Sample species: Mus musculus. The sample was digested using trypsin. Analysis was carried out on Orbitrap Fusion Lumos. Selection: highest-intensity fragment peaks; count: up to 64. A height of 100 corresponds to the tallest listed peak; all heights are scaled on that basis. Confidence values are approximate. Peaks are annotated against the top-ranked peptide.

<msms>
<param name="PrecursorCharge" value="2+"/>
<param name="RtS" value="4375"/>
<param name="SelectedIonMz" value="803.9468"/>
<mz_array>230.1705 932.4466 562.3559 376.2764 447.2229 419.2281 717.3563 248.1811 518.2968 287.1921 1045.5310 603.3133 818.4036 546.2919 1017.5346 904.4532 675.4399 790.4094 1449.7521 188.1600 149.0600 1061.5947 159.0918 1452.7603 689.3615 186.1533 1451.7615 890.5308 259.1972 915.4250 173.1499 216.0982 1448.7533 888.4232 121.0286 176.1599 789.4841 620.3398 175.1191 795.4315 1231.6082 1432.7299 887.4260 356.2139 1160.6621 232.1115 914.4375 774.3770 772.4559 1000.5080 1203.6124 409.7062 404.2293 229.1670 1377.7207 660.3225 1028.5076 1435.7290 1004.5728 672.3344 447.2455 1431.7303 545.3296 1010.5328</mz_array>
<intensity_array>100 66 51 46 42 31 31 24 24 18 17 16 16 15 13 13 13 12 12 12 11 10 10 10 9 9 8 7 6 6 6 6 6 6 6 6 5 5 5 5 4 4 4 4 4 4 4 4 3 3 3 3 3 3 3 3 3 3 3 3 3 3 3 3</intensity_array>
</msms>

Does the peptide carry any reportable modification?
Yes, the peptide bears a TMT 6/10/11-plex tag on the N-terminus, carbamidomethylation on C2 and a TMT 6/10/11-plex tag on K10.

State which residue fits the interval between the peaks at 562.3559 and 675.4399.
The gap comes to 113.0840. The residue that fits is leucine or isoleucine (L/I), residue mass 113.0841.

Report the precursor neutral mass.
1605.879 Da, found by subtracting 1.00728 from the m/z and multiplying the difference by 2.

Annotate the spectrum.
mz,ion
376.2764,y1 +K(tmt)
562.3559,y2 +W
675.4399,y3 +I
789.4841,y4 +N
890.5308,y5 +T
1004.5728,y6 +N
1061.5947,y7 +G
1160.6621,y8 +V
287.1921,b1 +(tmt)-G
447.2229,b2 +C(cam)
546.2919,b3 +V
603.3133,b4 +G
717.3563,b5 +N
818.4036,b6 +T
932.4466,b7 +N
1045.5310,b8 +I
1231.6082,b9 +W
545.3296,y2-17
772.4559,y4-17
914.4375,b7-18
915.4250,b7-17
1028.5076,b8-17
259.1972,a1
419.2281,a2
518.2968,a3
689.3615,a5
790.4094,a6
904.4532,a7
1017.5346,a8
1203.6124,a9
795.4315,precursor-17^2
216.0982,NT internal
159.0918,immonium W
230.1705,whole tag

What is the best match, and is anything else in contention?
(tmt)-GC(cam)VGNTNIWK(tmt), probability 99%